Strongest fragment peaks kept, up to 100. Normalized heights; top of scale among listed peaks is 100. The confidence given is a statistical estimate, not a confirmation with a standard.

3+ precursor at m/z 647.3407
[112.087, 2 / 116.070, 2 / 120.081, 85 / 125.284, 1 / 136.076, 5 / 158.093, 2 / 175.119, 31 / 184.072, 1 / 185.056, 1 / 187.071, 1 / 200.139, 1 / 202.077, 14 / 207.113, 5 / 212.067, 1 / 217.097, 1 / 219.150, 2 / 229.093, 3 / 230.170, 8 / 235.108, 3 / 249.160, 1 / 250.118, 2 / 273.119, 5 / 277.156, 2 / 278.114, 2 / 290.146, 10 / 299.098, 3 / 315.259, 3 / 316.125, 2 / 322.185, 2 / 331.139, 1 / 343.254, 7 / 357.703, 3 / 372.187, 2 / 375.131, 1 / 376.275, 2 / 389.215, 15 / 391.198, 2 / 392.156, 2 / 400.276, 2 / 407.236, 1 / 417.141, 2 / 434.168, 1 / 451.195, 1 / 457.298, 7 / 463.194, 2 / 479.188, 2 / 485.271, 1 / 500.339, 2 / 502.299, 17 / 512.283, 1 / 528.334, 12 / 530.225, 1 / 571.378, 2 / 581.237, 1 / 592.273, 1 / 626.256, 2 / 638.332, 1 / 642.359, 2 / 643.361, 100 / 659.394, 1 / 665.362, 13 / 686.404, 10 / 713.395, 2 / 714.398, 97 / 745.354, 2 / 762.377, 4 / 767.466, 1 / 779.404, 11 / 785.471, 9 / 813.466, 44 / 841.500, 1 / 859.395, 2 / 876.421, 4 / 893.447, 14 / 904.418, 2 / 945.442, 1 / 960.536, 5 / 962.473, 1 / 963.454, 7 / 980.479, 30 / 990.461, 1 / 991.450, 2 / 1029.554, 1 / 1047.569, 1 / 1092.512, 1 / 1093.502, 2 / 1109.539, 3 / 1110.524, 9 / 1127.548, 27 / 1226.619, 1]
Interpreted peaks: 175.119 -> y1 +R | 290.146 -> y2 +D | 389.215 -> y3 +V | 502.299 -> y4 +L | 665.362 -> y5 +Y | 779.404 -> y6 +N | 893.447 -> y7 +N | 980.479 -> y8 +S | 1127.548 -> y9 +F | 1226.619 -> y10 +V | 343.254 -> b1 +(tmt)-I | 400.276 -> b2 +G | 457.298 -> b3 +G | 528.334 -> b4 +A | 643.361 -> b5 +D | 714.398 -> b6 +A | 813.466 -> b7 +V | 960.536 -> b8 +F | 1047.569 -> b9 +S | 158.093 -> y1-NH3 | 273.119 -> y2-NH3 | 372.187 -> y3-NH3 | 485.271 -> y4-NH3 | 762.377 -> y6-NH3 | 876.421 -> y7-NH3 | 962.473 -> y8-H2O | 963.454 -> y8-NH3 | 1109.539 -> y9-H2O | 1110.524 -> y9-NH3 | 1029.554 -> b9-H2O | 315.259 -> a1 | 500.339 -> a4 | 686.404 -> a6 | 785.471 -> a7 | 187.071 -> int. AD | 207.113 -> int. FS-CO | 217.097 -> int. FS-H2O | 229.093 -> int. NN | 235.108 -> int. FS | 249.160 -> int. YL-CO | 250.118 -> int. NY-CO | 277.156 -> int. YL | 278.114 -> int. NY | 316.125 -> int. SNN | 391.198 -> int. NYL | 392.156 -> int. NNY | 463.194 -> int. FSNN | 479.188 -> int. SNNY | 112.087 -> immonium R-NH3 | 120.081 -> immonium F | 136.076 -> immonium Y | 230.170 -> tag ion
Suggested sequence: (tmt)-IGGADAVFSNNYLVDR
Confidence in the match: 0.99
Lower-ranked matches: none
Modified residues: a TMT 6/10/11-plex tag on the N-terminus; Formula: C83[13C]4H135N22[15N]O27; Theoretical neutral mass: 1939.0002 Da; Precursor error: +0.0 ppm; Intensity explained: 90%; Bonds covered: 15 of 15; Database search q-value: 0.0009; Termini: one end was not made by the enzyme; Residues the ladder does not order: none

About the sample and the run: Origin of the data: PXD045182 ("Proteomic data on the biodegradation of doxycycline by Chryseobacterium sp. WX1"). The sample was taken from Chryseobacterium sp. P567. enzyme=trypsin. MS instrument: Orbitrap Exploris 480 | fragmentation: HCD.